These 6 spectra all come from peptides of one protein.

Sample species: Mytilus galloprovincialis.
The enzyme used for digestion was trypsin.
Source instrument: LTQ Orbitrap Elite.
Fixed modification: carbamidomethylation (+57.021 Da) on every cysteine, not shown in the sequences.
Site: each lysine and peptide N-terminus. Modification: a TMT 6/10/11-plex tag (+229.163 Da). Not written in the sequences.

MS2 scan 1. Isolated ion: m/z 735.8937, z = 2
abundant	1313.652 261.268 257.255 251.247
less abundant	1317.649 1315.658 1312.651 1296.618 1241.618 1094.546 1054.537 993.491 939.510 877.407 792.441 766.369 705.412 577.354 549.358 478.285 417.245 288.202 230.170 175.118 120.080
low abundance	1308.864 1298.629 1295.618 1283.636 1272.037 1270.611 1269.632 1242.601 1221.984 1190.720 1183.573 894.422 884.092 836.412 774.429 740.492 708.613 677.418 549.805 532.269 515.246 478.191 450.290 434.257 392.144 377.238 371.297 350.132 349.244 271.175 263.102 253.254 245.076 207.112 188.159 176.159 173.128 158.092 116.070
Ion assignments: y(1) +R (175.118), y(2) +L (288.202), y(3) +E (417.245), y(4) +D (532.269), y(6) +SF (766.369), y(7) +Q (894.422), y(8) +V (993.491), y(9) +T (1094.546), b(1) +F (377.238), b(2) +T (478.285), b(3) +V (577.354), b(4) +Q (705.412), b(5) +S (792.441), b(6) +F (939.510), b(7) +D (1054.537), b(8) +E (1183.573), y(1)-NH3 (158.092), y(2)-NH3 (271.175), y(4)-NH3 (515.246), y(7)-NH3 (877.407), b(5)-H2O (774.429), a(1) (349.244), a(2) (450.290), a(3) (549.358), a(4) (677.418), internal DE (245.076), internal FD (263.102), internal SFD (350.132), internal FDE (392.144), internal QSFD (478.191), imm F (120.080), tag ion (230.170)
Top hit: FTVQSFDELR [0.99]

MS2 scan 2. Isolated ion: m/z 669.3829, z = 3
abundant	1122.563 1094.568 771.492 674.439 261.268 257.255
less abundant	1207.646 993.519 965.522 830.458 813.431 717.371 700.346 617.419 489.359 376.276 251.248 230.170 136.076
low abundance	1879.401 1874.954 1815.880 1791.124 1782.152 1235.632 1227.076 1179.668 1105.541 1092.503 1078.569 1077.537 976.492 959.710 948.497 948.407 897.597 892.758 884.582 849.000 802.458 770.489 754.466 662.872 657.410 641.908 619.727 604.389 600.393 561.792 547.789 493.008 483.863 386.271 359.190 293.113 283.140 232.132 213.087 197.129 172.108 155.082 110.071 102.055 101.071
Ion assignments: y(1) +K (376.276), y(2) +L (489.359), y(3) +Q (617.419), y(4) +G (674.439), y(5) +P (771.492), y(6) +L (884.582), b(1) +R (386.271), b(4) +ESD (717.371), b(4)++ (359.190), b(5) +L (830.458), b(6) +Y (993.519), b(7) +E (1122.563), y(3)-NH3 (600.393), y(4)-NH3 (657.410), y(5)-NH3 (754.466), b(4)-NH3 (700.346), b(5)-NH3 (813.431), b(6)-NH3 (976.492), b(7)-NH3 (1105.541), a(5) (802.458), a(6) (965.522), a(7) (1094.568), internal PG (155.082), internal PGQ (283.140), internal YE (293.113), imm Q (101.071), imm E (102.055), imm Y (136.076), tag ion (230.170)
Top hit: RESDLYELPGQLK [0.99]

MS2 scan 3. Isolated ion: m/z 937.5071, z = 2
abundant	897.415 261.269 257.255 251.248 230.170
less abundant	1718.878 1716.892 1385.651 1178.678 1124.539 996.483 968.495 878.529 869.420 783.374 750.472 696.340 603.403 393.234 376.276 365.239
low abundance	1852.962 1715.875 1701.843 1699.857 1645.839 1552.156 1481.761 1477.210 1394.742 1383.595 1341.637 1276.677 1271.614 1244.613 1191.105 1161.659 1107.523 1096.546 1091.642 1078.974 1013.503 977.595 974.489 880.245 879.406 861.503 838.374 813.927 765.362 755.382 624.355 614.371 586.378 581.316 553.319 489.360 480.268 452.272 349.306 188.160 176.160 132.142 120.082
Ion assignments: y(1) +K (376.276), y(2) +L (489.360), y(3) +N (603.403), y(4) +F (750.472), y(5) +Q (878.529), y(6) +V (977.595), y(7) +N (1091.642), y(8) +S (1178.678), y(10) +TD (1394.742), b(1) +Y (393.234), b(2) +S (480.268), b(3) +T (581.316), b(4) +D (696.340), b(5) +S (783.374), b(6) +N (897.415), b(7) +V (996.483), b(8) +Q (1124.539), b(9) +F (1271.614), b(10) +N (1385.651), y(3)-NH3 (586.378), y(5)-NH3 (861.503), y(9)-NH3 (1276.677), b(5)-H2O (765.362), b(6)-H2O (879.406), b(8)-NH3 (1107.523), a(1) (365.239), a(2) (452.272), a(3) (553.319), a(5) (755.382), a(6) (869.420), a(7) (968.495), a(8) (1096.546), imm F (120.082), tag ion (230.170)
Top hit: YSTDSNVQFNLK [0.99]

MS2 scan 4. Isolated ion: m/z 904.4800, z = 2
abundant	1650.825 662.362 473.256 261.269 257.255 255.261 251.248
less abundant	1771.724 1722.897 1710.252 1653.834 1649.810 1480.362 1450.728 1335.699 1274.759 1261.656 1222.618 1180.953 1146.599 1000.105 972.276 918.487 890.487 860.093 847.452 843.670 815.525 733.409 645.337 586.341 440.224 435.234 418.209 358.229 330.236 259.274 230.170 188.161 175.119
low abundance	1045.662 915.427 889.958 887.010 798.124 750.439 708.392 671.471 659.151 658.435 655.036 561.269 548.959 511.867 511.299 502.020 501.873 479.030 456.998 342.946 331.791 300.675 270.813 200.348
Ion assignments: y(1) +R (175.119), y(3) +PY (435.234), y(5) +NI (662.362), y(10) (1222.618), y(11) +I (1335.699), y(12) +D (1450.728), b(1) +Q (358.229), b(2) +D (473.256), b(3) +I (586.341), b(4) +F (733.409), b(5) +N (847.452), b(6) +A (918.487), b(8) +ID (1146.599), y(3)-NH3 (418.209), y(5)-NH3 (645.337), a(1) (330.236), a(6) (890.487), tag ion (230.170)
Top hit: QDIFNAIDNIPYR [0.99]

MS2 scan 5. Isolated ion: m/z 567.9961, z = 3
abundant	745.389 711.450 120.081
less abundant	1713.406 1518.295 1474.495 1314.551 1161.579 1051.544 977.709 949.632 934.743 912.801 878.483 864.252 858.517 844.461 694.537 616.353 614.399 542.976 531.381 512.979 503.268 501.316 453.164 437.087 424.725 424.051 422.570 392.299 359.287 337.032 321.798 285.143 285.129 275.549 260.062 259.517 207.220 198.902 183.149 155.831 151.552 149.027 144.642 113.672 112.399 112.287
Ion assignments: y(5) (501.316), y(6) +I (614.399), y(7) +P (711.450), y(8) +F (858.517), b(3) +SEG (503.268), b(4) +I (616.353), b(5) +E (745.389), b(6) +V (844.461), imm F (120.081)
Top hit: SEGIEVFPIGIGVR [0.99]

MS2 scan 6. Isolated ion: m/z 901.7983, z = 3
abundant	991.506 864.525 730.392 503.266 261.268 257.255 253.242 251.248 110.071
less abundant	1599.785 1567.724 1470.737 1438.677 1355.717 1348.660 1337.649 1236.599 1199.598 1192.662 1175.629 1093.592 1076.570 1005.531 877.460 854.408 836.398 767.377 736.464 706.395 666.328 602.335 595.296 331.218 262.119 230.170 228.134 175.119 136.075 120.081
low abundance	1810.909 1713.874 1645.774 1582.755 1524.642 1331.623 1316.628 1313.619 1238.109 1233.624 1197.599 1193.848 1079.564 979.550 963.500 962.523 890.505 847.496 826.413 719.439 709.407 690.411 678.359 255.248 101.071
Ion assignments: y(1) +R (175.119), y(4) +GFK (736.464), y(6) +GA (864.525), y(7) +D (979.550), y(8) +N (1093.592), y(9) +V (1192.662), y(10) +Y (1355.717), y(10)++ (678.359), y(11) +D (1470.737), y(12) +E (1599.785), b(1) +T (331.218), b(3) +GD (503.266), b(4) +V (602.335), b(5) +Q (730.392), b(6) +F (877.460), b(7) +N (991.506), b(9) +LE (1233.624), b(10) +D (1348.660), y(4)-NH3 (719.439), y(6)-NH3 (847.496), y(7)-NH3 (962.523), y(8)-NH3 (1076.570), y(9)-NH3 (1175.629), y(12)-NH3 (1582.755), b(10)-NH3 (1331.623), internal VQ (228.134), internal FN (262.119), imm Q (101.071), imm F (120.081), imm Y (136.075), tag ion (230.170)
Top hit: TGDVQFNLEDYVNDGAGFKR [0.99]
Probably co-isolated: SYDATSHFETTCADVIQVFER/3 at m/z 902.43, with b(3) (595.296), b(4) (666.328), b(5) (767.377), b(6) (854.408), y(7) (890.505), y(8) (1005.531), y(10) (1236.599), y(11) (1337.649)

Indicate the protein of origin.
Collagen, type VI, alpha (MGAL_10B022863, A0A8B6H779).